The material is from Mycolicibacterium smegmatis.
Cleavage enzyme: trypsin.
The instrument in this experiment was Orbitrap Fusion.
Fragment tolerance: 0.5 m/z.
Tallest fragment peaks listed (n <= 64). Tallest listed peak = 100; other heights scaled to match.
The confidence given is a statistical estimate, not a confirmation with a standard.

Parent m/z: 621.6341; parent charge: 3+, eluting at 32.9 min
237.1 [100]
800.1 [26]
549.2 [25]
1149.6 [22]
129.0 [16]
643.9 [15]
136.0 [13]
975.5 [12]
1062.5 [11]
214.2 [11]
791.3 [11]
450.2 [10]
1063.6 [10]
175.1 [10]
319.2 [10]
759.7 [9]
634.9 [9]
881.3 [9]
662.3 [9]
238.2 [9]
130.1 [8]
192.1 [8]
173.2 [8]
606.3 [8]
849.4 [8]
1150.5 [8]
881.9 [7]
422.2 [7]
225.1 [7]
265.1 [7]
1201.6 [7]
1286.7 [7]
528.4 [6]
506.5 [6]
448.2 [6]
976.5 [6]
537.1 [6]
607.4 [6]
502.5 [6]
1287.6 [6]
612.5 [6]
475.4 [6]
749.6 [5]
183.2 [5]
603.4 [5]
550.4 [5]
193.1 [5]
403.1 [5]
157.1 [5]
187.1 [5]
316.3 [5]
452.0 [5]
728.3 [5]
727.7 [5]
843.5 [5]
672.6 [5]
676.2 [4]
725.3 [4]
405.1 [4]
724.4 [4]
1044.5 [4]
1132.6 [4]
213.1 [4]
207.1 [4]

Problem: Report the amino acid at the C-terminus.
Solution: Arginine, symbol R.

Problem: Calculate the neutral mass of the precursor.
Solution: In daltons, 1861.880, from (m/z − 1.00728) × 3.

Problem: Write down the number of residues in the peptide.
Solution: 18 residues long.

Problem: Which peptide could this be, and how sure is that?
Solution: {"TYGGVVHSSPSELTESGR": 0.99}

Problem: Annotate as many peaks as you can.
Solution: y1 +R at 175.1 | y3 +SG at 319.2 | y4 +E at 448.2 | y5 +T at 549.2 | y6 +L at 662.3 | y9 +PSE at 975.5 | y10 +S at 1062.5 | y11 +S at 1149.6 | y12 +H at 1286.7 | y12^2 at 643.9 | y16^2 at 800.1 | y17^2 +Y at 881.3 | b2 +TY at 265.1 | b12 at 1201.6 | y1-H2O at 157.1 | y2-H2O at 214.2 | y12-H2O^2 at 634.9 | a2 at 237.1 | a5 at 450.2 | Imm-Y at 136.0 | y5+i at 550.4 | y9+i at 976.5 | y11+i at 1150.5 | y12+i at 1287.6

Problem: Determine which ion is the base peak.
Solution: The annotation at m/z 237.1 is a2, which stands for the first 2 residues (TY), charge 1+, minus CO.

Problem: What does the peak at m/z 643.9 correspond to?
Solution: The identity of the m/z 643.9 peak is y12^2: the last 12 residues (HSSPSELTESGR), charge 2+.

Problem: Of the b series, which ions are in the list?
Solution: b2 and b12.

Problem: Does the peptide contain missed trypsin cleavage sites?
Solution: Zero missed sites.